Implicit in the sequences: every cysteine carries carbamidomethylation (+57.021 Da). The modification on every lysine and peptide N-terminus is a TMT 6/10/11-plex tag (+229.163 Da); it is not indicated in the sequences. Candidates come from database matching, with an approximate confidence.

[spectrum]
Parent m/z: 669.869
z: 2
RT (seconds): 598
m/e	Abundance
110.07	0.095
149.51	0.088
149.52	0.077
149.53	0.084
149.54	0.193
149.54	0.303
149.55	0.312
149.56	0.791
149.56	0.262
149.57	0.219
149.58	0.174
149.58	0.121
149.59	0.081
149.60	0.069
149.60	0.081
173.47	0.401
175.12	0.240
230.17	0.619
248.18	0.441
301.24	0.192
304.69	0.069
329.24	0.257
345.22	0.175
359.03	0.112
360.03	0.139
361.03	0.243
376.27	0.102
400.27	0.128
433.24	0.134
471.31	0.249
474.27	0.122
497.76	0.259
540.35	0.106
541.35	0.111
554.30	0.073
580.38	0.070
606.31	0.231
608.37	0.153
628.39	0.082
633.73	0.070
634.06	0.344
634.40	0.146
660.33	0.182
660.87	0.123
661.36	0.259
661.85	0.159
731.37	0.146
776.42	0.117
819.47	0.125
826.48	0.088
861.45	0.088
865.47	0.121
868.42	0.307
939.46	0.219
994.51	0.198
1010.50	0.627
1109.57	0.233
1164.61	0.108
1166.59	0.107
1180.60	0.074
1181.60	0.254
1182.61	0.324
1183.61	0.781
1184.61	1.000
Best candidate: VAAHAGEELGR
Certainty: 99%
Calculated monoisotopic mass: 1337.7255 Da
Matched intensity: 35%
Bonds covered: 9 of 10
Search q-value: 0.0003
Species: Chaetomium thermophilum
Residues whose order the peaks leave open: G6-E7
What each peak is: 110.07 imm H; 175.12 y1+; 230.17 cleaved tag; 301.24 a1+; 329.24 b1+; 345.22 y3+; 400.27 b2+; 433.24 b7++; 471.31 b3+; 474.27 y4+; 497.76 b8++; 554.30 b9++; 580.38 a4+; 608.37 b4+; 660.33 y6+; 660.87 precursor-H2O++; 731.37 y7+; 865.47 b7+; 868.42 y8+; 939.46 y9+; 994.51 b8+; 1010.50 y10+; 1164.61 b10+

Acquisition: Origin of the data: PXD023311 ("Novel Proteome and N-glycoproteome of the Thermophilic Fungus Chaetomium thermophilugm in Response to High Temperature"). The sample is from Thermochaetoides thermophila. Digestion enzyme: trypsin. MS instrument: Q Exactive Plus | fragmentation: HCD.